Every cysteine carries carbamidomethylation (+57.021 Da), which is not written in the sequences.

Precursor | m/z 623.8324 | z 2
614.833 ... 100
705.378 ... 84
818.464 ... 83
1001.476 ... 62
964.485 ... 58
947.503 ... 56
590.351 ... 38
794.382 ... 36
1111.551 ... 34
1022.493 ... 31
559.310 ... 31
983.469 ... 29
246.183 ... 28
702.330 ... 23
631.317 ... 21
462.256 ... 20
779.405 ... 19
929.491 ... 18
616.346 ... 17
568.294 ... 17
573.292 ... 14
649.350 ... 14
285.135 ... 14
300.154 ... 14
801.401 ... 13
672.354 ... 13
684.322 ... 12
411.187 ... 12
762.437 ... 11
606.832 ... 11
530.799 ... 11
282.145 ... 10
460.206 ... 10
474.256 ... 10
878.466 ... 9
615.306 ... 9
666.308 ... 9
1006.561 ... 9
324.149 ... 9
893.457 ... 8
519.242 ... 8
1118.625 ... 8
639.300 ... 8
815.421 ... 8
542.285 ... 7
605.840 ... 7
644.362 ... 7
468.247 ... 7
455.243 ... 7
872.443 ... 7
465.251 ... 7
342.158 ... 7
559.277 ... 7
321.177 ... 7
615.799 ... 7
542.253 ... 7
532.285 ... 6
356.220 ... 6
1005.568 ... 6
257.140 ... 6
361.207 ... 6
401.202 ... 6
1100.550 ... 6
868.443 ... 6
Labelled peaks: 614.83 precursor-H2O++, 705.38 y6+, 818.46 y7+, 1001.48 b9+, 947.50 y8+, 590.35 y5+, 559.31 y10++, 983.47 b9-H2O+, 246.18 y2+, 462.26 y4+, 929.49 y8-H2O+, 300.15 b3+, 411.19 b4-H2O+, 530.80 y9++, 282.15 b3-H2O+, 460.21 int DKTD, 474.26 y8++, 639.30 b6-H2O+, 542.29 b5+, 465.25 y8-H2O++, 356.22 int LEL, 361.21 y3+, 1100.55 b10+, 868.44 b8-H2O+
Call: EGLELDKTDVK (confidence 0.99)
Modified residues: none | Monoisotopic mass: 1245.6452 Da | Mass error: +4.0 ppm | Bonds covered: 10 of 10 | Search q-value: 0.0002 | Observed mass: 1245.650 Da | Order not fixed by the main ion series: none
Probably co-isolated: HFGLYGAAEAGR, 2+, precursor 624.81. Ions: 285.14 b2+, 342.16 b3+, 455.24 b4+, 631.32 y7+, 794.38 y8+, 964.49 y10+, 1111.55 y11+

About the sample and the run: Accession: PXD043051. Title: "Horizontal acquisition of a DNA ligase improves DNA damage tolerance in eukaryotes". Source organism: Adineta vaga. Sample conditions: material: whole animal soluble protein extract. Enzymatic digestion was performed using trypsin. MS/MS acquired on timsTOF Pro.